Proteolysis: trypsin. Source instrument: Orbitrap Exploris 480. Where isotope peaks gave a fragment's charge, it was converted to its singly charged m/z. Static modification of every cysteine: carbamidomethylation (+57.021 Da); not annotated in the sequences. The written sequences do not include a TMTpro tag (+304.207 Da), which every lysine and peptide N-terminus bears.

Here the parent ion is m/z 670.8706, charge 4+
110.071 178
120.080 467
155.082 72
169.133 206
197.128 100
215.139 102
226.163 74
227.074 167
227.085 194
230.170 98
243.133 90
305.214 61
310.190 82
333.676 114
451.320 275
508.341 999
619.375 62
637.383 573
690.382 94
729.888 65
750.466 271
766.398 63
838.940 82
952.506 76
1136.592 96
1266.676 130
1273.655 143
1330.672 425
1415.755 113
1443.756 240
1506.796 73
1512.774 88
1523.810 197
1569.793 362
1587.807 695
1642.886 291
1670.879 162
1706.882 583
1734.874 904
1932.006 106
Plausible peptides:
- DVM[+15.9949]ALSAQHGISGFPVLEGK (99%)
Calculated mass: 2679.4551 Da | Intensity explained: 84% | Backbone bonds with an ion: 10 of 19 | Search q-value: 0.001
Peak identities:
110.071 178 imm. H
120.080 467 imm. F
155.082 72 ?
169.133 206 PV-CO internal
197.128 100 PV internal
215.139 102 LE-CO internal
226.163 74 y1++
227.074 167 ?
227.085 194 ?
230.170 98 ?
243.133 90 LE internal
305.214 61 whole tag
310.190 82 y3-H2O++
333.676 114 ?
451.320 275 y1
508.341 999 y2
619.375 62 y3-H2O
637.383 573 y3
690.382 94 ?
729.888 65 ?
750.466 271 y4
766.398 63 ?
838.940 82 ?
952.506 76 ?
1136.592 96 b8
1266.676 130 b10-CH4SO
1273.655 143 b9
1330.672 425 b10
1415.755 113 a11
1443.756 240 b11
1506.796 73 ?
1512.774 88 b12-H2O
1523.810 197 b13-CH4SO
1569.793 362 b13-H2O
1587.807 695 b13
1642.886 291 ?
1670.879 162 b14-CH4SO
1706.882 583 a14
1734.874 904 b14
1932.006 106 ?